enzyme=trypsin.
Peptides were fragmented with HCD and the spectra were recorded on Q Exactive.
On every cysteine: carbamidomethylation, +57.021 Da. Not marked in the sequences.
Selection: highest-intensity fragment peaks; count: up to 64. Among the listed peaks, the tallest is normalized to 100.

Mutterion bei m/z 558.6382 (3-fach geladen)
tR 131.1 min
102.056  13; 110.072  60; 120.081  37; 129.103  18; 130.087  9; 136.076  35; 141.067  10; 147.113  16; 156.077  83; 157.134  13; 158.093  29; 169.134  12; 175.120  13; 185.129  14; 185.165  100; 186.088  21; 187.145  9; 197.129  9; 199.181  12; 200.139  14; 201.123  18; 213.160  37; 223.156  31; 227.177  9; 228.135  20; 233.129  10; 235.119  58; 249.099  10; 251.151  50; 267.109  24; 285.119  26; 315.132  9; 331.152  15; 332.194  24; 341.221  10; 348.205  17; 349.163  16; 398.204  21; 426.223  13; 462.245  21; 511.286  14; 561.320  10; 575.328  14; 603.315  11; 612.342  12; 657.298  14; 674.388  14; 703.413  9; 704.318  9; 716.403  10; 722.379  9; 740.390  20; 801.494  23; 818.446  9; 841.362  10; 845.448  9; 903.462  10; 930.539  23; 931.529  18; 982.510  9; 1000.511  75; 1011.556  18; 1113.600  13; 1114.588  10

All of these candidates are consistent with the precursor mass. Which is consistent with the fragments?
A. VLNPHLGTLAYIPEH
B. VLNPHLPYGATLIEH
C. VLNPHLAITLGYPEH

B
Totals of matched b and y ions: 7 for A, 12 for B and 7 for C.

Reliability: confident, 99%
Ion assignments: y1 (156.077), y2 (285.119), y3 (398.204), y4 (511.286), y5 (612.342), y7 (740.390), y8 (903.462), y9 (1000.511), y10 (1113.600), b2 (213.160), b5 (561.320), b6 (674.388), y2-H2O (267.109), y7-H2O (722.379), y9-H2O (982.510), a2 (185.165), internal LI-CO (199.181), internal LN-CO (200.139), internal HL-CO (223.156), internal LI (227.177), internal LN (228.135), internal PH (235.119), internal HL (251.151), internal PHL (348.205), internal NPH (349.163), internal LNPH (462.245), internal PYGATL (603.315), Imm-E (102.056), Imm-H (110.072), Imm-Y (136.076)